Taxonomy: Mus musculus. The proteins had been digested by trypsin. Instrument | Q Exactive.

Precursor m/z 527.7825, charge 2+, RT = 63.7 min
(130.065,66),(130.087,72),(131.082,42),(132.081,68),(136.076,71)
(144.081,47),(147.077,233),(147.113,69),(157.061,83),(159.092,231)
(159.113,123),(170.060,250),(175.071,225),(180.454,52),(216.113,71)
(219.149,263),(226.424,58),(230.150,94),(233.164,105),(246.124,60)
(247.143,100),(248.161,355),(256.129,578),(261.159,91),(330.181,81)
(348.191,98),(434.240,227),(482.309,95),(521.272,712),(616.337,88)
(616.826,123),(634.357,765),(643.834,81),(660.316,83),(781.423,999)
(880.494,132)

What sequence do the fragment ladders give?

Charge 2+ and m/z 527.7825 put the neutral mass of the precursor at 1053.550 Da.

The y-ion series, read from the C-terminus, with a start of 19.018 (water plus a proton):
y1 147.113: +128.095 = K
y2 248.161: +101.048 = T
y3 434.240: +186.079 = W
y4 521.272: +87.032 = S
y5 634.357: +113.085 = L/I
y6 781.423: +147.066 = F
y7 880.494: +99.071 = V
Delta (MH+ - last y): 174.06 = tentatively S + S

Sequence with mass gaps: (174.06 Da)VFLSWTK. L stands for leucine or isoleucine, which have the same mass.

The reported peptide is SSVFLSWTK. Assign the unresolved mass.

The gap of 174.06 is SS, calculated 174.064.
Peptide mass: 1053.549 Da (calculated).

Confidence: near certain, 99%
Annotated peaks:
y(1)-NH3	130.087
a(2)	147.077
y(1)	147.113
b(2)-H2O	157.061
immonium W	159.092
b(2)	175.071
int VF-CO	219.149
y(2)-H2O	230.150
int FL-CO	233.164
int VF	247.143
y(2)	248.161
b(3)-H2O	256.129
int FL	261.159
int FLS-H2O	330.181
int FLS	348.191
y(3)	434.240
y(4)	521.272
y(5)	634.357
y(6)	781.423
y(7)	880.494